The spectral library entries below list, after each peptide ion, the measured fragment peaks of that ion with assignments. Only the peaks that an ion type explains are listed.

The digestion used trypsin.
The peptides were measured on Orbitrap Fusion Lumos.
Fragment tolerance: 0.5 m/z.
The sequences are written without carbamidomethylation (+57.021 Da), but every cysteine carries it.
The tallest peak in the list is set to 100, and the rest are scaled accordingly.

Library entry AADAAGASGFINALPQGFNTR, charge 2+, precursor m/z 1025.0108
143.1 2 b2+
175.1 3 y1+
258.1 13 b3+
276.2 2 y2+
301.1 5 a4+
329.2 11 b4+
390.2 4 y3+
400.3 6 b5+
439.2 4 b6-H2O+
457.2 9 b6+
510.3 3 b7-H2O+
528.3 6 b7+
537.3 3 y4+
559.3 2 y10++
594.3 8 y5+
597.3 3 b8-H2O+
615.4 3 b8+
616.4 1 b8+ isotope
654.3 4 b9-H2O+
672.3 4 b9+
722.3 3 y6+
819.5 100 y7+
820.4 12 y7+ isotope
932.5 18 y8+
933.6 2 y8+ isotope
1003.5 11 y9+
1004.6 2 y9+ isotope
1117.6 23 y10+ or b13+
1230.6 8 b14+ or y11+
1377.7 3 y12+
1434.7 6 y13+
1521.7 3 y14+
1649.8 3 y16+
How sure: 0.99

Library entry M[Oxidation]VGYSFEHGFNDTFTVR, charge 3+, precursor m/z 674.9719
110.1 41 imm(H)
120.2 31 imm(F)
136.2 21 imm(Y)
157.1 26 y1-H2O+
175.1 38 y1+
219.2 100 a2+
247.1 32 b2+
274.1 15 y2+
276.2 31 a3+
304.2 15 b3+
375.2 15 y3+
597.3 27 y10++
623.4 28 y5+
852.5 19 y7+
860.6 18 y14++
888.9 44 y15++
999.6 16 y8+
1056.6 44 y9+
1193.6 17 y10+
How sure: 0.99

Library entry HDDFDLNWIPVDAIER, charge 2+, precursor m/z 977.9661
120.2 4 imm(F)
159.1 23 imm(W)
175.1 15 y1+
225.2 4 a2+
235.2 3 b2-H2O+
253.1 23 b2+
286.2 4 y2-H2O+
304.3 4 y2+
340.2 4 a3+
350.1 9 b3-H2O+
368.2 18 b3+
369.3 4 b3+ isotope
417.3 4 y3+
487.2 6 a4+
488.3 36 y4+
489.2 5 y4+ isotope
515.3 10 b4+
516.3 4 b4+ isotope
603.4 5 y5+
612.3 13 b5-H2O+
613.4 4 b5-H2O+ isotope
630.3 26 b5+
631.3 5 b5+ isotope
715.4 7 a6+
743.3 16 b6+
799.5 100 y7+
800.4 17 y7+ isotope
840.3 4 b7-NH3+
857.4 15 b7+
858.3 3 b7+ isotope
912.5 27 y8+
913.4 7 y8+ isotope
1026.4 6 b8-NH3+
1027.5 4 b8-NH3+ isotope
1043.5 18 b8+
1044.6 4 b8+ isotope
1098.6 17 y9+
1099.6 6 y9+ isotope
1128.6 4 a9+
1156.4 10 b9+
1157.4 4 b9+ isotope
1212.7 14 y10+
How sure: 0.99